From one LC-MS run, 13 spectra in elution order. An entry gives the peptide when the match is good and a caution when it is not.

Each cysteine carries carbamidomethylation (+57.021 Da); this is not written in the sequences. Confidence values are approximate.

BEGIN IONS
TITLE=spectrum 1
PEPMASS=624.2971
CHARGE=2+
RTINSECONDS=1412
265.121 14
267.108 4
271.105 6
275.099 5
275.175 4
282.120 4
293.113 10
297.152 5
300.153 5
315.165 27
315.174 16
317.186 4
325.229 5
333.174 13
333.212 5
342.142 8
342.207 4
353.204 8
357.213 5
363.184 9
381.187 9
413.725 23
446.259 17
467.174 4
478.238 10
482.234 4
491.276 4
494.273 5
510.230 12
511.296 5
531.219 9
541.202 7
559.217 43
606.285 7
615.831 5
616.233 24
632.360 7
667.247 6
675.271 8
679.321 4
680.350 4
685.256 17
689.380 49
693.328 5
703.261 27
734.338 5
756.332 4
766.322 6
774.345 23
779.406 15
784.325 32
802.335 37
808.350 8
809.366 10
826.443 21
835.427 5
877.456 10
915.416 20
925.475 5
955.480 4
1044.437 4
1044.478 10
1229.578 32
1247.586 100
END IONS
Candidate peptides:
1. (fo)-TYEHGSVIEGK (90%)
Elemental formula: C54H82N14O20; Monoisotopic mass: 1246.5830 Da; Precursor error: -2.7 ppm; Intensity explained: 67%
Fragment assignments: y3 = 333.174 | y4 = 446.259 | y6 = 632.360 | y7 = 689.380 | y8 = 826.443 | y8++ = 413.725 | y9 = 955.480 | y9++ = 478.238 | b2 = 293.113 | b4 = 559.217 | b5 = 616.233 | b6 = 703.261 | b7 = 802.335 | b8 = 915.416 | y3-H2O = 315.165 | b2-H2O = 275.099 | b4-H2O = 541.202 | b6-H2O = 685.256 | b7-H2O = 784.325 | a2 = 265.121 | a4 = 531.219 | a6 = 675.271 | p = 1247.586 | internal-EH = 267.108 | internal-HGS = 282.120 | internal-IEG = 300.153 | internal-GSVI = 357.213 | internal-HGSV = 381.187

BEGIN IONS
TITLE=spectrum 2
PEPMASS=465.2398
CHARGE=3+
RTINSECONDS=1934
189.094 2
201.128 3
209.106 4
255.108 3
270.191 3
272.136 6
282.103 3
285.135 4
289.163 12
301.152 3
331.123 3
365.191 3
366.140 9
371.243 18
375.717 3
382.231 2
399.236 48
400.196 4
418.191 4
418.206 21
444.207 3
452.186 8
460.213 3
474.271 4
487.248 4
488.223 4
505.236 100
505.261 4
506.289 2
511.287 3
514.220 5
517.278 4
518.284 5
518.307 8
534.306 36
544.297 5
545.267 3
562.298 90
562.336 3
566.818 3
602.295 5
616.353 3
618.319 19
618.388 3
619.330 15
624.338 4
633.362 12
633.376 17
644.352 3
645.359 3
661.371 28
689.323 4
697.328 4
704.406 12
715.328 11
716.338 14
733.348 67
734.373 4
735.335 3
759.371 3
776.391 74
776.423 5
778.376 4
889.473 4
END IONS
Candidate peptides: unassigned

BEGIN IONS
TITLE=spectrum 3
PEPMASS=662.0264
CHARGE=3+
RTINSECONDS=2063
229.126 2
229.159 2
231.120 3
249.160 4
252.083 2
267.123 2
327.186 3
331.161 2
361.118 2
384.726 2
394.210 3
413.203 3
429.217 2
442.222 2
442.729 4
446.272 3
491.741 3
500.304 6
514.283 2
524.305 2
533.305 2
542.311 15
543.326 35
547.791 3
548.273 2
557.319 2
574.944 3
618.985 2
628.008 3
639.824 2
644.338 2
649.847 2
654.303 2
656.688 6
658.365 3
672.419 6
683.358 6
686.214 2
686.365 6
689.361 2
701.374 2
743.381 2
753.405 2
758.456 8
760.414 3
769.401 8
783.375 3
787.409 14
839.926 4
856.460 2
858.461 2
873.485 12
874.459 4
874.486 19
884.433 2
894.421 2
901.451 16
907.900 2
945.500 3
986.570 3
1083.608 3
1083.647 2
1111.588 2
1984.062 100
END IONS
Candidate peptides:
1. RVMLGETNPIDSKPGTIR (99%)
Elemental formula: C84H146N26O27S; Monoisotopic mass: 1983.0571 Da; Precursor error: +0.1 ppm; Intensity explained: 68%
Fragment assignments: y4 = 446.272 | y5 = 543.326 | y7 = 758.456 | y8 = 873.485 | y9 = 986.570 | y10 = 1083.608 | y10++ = 542.311 | y12++ = 649.847 | b4 = 500.304 | b5 = 557.319 | b6 = 686.365 | b7 = 787.409 | b7++ = 394.210 | b8 = 901.451 | b10 = 1111.588 | y8-NH3 = 856.460 | y10-H2O++ = 533.305 | b7-H2O = 769.401 | b8-NH3 = 884.433 | b8-H2O++ = 442.222 | b10-NH3++ = 547.791 | b16-H2O++ = 839.926 | p = 1984.062 | internal-DSK = 331.161 | internal-PIDS = 413.203

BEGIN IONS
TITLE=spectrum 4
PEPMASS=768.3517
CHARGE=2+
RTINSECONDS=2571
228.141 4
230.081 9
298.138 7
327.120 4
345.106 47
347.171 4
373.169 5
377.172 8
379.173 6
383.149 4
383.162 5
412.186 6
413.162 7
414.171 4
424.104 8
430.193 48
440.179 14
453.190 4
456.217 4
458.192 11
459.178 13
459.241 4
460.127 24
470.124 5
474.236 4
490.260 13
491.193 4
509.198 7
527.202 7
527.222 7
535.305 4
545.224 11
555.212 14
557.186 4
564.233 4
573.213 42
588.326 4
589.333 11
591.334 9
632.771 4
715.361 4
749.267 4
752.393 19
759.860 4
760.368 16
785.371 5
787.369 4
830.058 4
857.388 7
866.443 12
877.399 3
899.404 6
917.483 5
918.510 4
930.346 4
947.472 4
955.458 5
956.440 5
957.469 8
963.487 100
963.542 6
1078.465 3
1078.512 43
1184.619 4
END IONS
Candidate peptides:
1. GGDDLDPNYVLS(fo)SR (30%)
2. GGDDLDPNYVIS(fo)SR (30%)
3. GGDDLDPNYVLSS(fo)R (30%)
Fragment assignments (top candidate): y3 = 377.172 | y4 = 490.260 | y5 = 589.333 | y6 = 752.393 | y7 = 866.443 | y8 = 963.487 | y9 = 1078.512 | b3 = 230.081 | b4 = 345.106 | b5 = 458.192 | b6 = 573.213 | b5-H2O = 440.179 | b6-H2O = 555.212 | b9-NH3 = 930.346 | a5 = 430.193 | a6 = 545.224 | internal-PNYV = 474.236

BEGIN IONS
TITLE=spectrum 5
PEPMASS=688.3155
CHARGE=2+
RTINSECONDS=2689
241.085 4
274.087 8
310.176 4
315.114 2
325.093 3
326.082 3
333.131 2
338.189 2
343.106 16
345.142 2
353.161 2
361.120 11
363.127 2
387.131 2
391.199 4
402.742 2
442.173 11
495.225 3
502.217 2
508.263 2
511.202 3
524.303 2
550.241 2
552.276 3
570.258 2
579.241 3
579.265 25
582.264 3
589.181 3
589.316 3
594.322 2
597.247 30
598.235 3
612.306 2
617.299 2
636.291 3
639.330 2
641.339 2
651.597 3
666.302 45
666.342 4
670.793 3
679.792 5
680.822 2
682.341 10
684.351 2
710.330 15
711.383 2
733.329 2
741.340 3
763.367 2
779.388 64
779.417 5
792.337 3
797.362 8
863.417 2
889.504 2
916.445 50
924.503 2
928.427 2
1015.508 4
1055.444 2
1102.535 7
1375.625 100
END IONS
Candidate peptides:
1. (fo)-NMSVHLSPCFR (85%)
Elemental formula: C58H90N18O17S2; Monoisotopic mass: 1374.6173 Da; Precursor error: -0.6 ppm; Intensity explained: 76%
Fragment assignments: y4 = 579.265 | y5 = 666.302 | y6 = 779.388 | y7 = 916.445 | y8 = 1015.508 | y8++ = 508.263 | y9 = 1102.535 | y10++ = 617.299 | b2 = 274.087 | b3 = 361.120 | b5 = 597.247 | b6 = 710.330 | b7 = 797.362 | b3-H2O = 343.106 | b4-H2O = 442.173 | b5-H2O = 579.241 | p-NH3++ = 679.792 | p = 1375.625

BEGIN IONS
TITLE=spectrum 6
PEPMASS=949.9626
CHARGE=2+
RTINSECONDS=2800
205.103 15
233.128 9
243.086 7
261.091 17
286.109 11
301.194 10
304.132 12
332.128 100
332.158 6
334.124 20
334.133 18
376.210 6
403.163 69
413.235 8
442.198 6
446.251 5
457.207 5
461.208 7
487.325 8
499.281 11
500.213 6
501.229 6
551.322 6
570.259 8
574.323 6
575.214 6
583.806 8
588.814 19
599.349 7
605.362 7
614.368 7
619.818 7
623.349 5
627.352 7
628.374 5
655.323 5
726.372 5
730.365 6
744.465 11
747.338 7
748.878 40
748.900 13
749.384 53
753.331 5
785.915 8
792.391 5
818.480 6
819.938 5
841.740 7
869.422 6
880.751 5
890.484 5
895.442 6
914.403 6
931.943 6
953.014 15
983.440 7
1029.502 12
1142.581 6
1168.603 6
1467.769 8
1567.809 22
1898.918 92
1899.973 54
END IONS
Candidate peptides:
1. (fo)-TMAAPYAEEYKEQLVK (40%)
Fragment assignments: y4 = 487.325 | y6 = 744.465 | y12++ = 748.878 | y13 = 1567.809 | y14++ = 819.938 | b2 = 261.091 | b3 = 332.128 | b4 = 403.163 | b5 = 500.213 | y5-NH3 = 599.349 | y7-NH3 = 890.484 | a3 = 304.132 | p = 1898.918 | internal-APY = 332.158 | y12++ 13C = 749.384

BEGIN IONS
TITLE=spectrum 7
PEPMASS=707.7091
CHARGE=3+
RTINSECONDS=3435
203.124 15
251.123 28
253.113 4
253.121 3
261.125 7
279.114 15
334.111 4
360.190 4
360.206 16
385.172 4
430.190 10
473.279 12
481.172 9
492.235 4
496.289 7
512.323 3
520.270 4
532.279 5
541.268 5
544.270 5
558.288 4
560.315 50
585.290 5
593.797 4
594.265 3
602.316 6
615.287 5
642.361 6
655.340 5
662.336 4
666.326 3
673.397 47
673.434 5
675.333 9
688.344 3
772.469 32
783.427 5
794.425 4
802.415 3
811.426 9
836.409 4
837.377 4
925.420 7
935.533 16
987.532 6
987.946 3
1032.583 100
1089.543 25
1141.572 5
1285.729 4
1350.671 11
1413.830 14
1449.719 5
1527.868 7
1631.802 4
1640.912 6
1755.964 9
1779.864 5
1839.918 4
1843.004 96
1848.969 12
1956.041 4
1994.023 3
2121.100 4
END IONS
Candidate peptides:
1. FMSE(me)LNKPGAPYVLSLANR (60%)
2. FMSELNK(me)PGAPYVLSLANR (20%)
Too few site-determining ions to place the modification firmly.
Fragment assignments (top candidate): y3 = 360.206 | y4 = 473.279 | y5 = 560.315 | y6 = 673.397 | y7 = 772.469 | y8 = 935.533 | y9 = 1032.583 | y16 = 1755.964 | y17 = 1843.004 | y18++ = 987.532 | b2 = 279.114 | b10 = 1089.543 | b11++ = 593.797 | b12++ = 675.333 | y18-H2O = 1956.041 | b11-NH3++ = 585.290 | b12-H2O++ = 666.326 | b15-NH3 = 1631.802 | a2 = 251.123 | internal-PY = 261.125 | internal-PYV = 360.190

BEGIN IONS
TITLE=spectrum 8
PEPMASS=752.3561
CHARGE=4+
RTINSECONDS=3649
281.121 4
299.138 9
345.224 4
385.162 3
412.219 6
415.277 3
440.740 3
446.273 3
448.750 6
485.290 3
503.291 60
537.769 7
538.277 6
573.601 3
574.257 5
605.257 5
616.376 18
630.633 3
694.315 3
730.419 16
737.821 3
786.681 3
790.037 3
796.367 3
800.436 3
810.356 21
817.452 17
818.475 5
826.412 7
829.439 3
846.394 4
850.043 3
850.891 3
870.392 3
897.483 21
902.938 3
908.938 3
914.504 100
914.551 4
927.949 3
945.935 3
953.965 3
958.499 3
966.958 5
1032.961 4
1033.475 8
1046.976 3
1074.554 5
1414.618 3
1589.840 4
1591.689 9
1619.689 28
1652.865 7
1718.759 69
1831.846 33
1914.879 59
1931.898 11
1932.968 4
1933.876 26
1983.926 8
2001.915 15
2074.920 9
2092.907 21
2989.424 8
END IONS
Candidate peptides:
1. HNHGFM(ox)WNE(-h2o)HLGFILTCPSNLGTGLR (20%)
2. HNHGFM(ox)WNEHLGFILT(-h2o)CPSNLGTGLR (10%)
Too few site-determining ions to place the modification firmly.
Fragment assignments (top candidate): y3 = 345.224 | y4 = 446.273 | y5 = 503.291 | y6 = 616.376 | y7 = 730.419 | y8 = 817.452 | y9 = 914.504 | y10++ = 537.769 | b14 = 1718.759 | b14+++ = 573.601 | b15 = 1831.846 | b16++ = 966.958 | b17 = 2092.907 | b17++ = 1046.976 | y5-H2O = 485.290 | y8-NH3 = 800.436 | y9-NH3 = 897.483 | y9-H2O++ = 448.750 | b14-H2O++ = 850.891 | b16-H2O = 1914.879 | b17-H2O = 2074.920 | internal-PSNL = 412.219

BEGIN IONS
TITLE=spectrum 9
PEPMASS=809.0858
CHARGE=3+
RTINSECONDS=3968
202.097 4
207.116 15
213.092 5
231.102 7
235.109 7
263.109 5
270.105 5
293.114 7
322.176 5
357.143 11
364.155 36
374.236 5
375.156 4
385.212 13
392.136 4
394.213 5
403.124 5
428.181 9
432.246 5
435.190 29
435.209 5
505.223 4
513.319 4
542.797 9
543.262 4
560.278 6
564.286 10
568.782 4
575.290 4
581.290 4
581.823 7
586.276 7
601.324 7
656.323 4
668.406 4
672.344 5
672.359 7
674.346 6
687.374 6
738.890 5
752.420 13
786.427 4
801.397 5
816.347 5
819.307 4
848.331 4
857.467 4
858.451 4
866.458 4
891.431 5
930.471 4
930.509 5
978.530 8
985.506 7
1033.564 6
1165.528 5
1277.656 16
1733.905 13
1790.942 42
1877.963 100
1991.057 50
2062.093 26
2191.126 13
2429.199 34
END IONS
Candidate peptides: unknown

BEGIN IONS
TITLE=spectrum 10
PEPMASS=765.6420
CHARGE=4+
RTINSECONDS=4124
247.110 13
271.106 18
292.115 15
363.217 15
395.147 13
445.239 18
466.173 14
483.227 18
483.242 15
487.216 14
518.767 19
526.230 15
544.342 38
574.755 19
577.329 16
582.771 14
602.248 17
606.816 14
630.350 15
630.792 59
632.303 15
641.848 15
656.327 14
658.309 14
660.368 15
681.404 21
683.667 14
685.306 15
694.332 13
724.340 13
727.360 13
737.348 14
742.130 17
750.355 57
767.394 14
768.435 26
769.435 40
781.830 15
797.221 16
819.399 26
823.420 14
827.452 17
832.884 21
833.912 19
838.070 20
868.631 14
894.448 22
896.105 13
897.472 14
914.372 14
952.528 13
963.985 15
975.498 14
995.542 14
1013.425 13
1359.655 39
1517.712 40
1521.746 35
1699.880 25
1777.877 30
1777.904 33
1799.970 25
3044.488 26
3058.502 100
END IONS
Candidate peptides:
1. PHCGEAGSITHLVSAFLTADNISHGLNLK (90%)
Elemental formula: C133H211N39O42S; Monoisotopic mass: 3058.5295 Da; Precursor error: +3.1 ppm; Intensity explained: 30%
Fragment assignments: y5 = 544.342 | y6 = 681.404 | y7 = 768.435 | y12++ = 641.848 | y17 = 1799.970 | b3 = 395.147 | b12++ = 630.792 | b13 = 1359.655 | b15 = 1517.712 | b16++ = 832.884 | b17 = 1777.877 | b19++ = 975.498 | b26+++ = 896.105 | b15-H2O++ = 750.355

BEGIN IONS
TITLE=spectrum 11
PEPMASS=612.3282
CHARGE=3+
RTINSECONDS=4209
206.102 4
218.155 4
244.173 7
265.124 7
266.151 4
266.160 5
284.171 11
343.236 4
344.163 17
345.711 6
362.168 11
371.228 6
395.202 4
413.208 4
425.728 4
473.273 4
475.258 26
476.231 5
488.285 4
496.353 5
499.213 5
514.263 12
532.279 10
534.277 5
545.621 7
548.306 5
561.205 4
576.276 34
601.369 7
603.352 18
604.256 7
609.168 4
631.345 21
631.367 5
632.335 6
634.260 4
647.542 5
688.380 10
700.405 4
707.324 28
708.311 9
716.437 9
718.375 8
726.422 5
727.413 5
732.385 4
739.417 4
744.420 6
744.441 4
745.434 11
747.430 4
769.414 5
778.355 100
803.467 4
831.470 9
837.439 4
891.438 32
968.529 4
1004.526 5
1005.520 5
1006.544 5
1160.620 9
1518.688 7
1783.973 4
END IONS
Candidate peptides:
1. LSP(ox)FTLGVLIAMYEHK (55%)
Fragment assignments: y2 = 284.171 | y3 = 413.208 | y4 = 576.276 | y5 = 707.324 | y6 = 778.355 | y7 = 891.438 | y8 = 1004.526 | y10 = 1160.620 | y14+++ = 545.621 | b7 = 732.385 | b8 = 831.470 | y2-H2O = 266.160 | y3-H2O = 395.202 | a8 = 803.467 | internal-P(ox)FT-H2O = 344.163 | internal-P(ox)FT = 362.168 | internal-TLGV = 371.228 | internal-P(ox)FTL = 475.258 | internal-P(ox)FTLG = 532.279 | internal-P(ox)FTLGV = 631.345

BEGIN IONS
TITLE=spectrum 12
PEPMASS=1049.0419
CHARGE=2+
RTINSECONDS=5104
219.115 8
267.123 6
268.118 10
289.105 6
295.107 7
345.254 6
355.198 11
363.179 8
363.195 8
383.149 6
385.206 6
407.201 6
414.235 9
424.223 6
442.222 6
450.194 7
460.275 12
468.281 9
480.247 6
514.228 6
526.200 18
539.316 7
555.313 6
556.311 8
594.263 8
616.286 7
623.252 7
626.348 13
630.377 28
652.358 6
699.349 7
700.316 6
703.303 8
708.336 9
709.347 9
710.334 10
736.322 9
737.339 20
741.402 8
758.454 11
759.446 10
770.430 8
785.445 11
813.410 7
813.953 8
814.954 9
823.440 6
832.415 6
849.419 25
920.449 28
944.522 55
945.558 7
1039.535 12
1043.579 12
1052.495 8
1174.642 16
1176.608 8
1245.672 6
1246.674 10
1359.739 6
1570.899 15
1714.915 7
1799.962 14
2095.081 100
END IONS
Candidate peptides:
1. YMSSGP(ox)IVAMVWQGLDVVK as its M+1 isotope (85%)
2. YMSSGPIVAM(ox)VWQGLDVVK as its M+1 isotope (10%)
Too few site-determining ions to place the modification firmly.
Elemental formula: C95H150N22O27S2; Monoisotopic mass: 2095.0482 Da; Intensity explained: 29%
Fragment assignments (top candidate): y3 = 345.254 | y4 = 460.275 | y6 = 630.377 | y7 = 758.454 | y8 = 944.522 | y9 = 1043.579 | y10 = 1174.642 | y11 = 1245.672 | y16 = 1714.915 | b2 = 295.107 | b5 = 526.200 | y7-NH3 = 741.402 | p-H2O++ = 1039.535 | internal-GLDV = 385.206 | y11 13C = 1246.674

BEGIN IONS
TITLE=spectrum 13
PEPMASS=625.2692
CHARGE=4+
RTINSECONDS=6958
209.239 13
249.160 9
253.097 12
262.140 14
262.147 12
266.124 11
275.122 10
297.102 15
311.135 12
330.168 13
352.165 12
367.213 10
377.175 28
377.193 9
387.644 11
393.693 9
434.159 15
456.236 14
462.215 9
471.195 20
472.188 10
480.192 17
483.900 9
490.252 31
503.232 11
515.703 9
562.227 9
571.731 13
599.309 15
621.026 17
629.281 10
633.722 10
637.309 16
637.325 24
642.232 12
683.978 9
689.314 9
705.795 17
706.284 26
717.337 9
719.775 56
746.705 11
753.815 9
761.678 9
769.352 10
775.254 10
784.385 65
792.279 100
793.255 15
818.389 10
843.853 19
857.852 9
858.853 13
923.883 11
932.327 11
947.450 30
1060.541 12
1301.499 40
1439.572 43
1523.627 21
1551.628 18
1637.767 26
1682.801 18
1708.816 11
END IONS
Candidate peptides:
1. M(ox)HHEHDASSHDHIYFFLDDK as its M+1 isotope (40%)
2. MHHEHDASSH(ox)DHIYFFLDDK as its M+1 isotope (10%)
3. MH(ox)HEHDASSHDHIYFFLDDK as its M+1 isotope (10%)
4. MHH(ox)EHDASSHDHIYFFLDDK as its M+1 isotope (10%)
Too few site-determining ions to place the modification firmly.
Fragment assignments (top candidate): y2 = 262.140 | y4 = 490.252 | y5 = 637.325 | y6 = 784.385 | y7 = 947.450 | y8 = 1060.541 | y9++ = 599.309 | y11+++ = 483.900 | b11+++ = 434.159 | b9-H2O++ = 515.703

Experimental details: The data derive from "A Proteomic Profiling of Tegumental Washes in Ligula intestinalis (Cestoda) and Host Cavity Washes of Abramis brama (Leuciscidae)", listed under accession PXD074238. The sample: extract: PBS wash with protease inhibitors. The proteins underwent trypsin digestion. Source instrument: timsTOF Pro.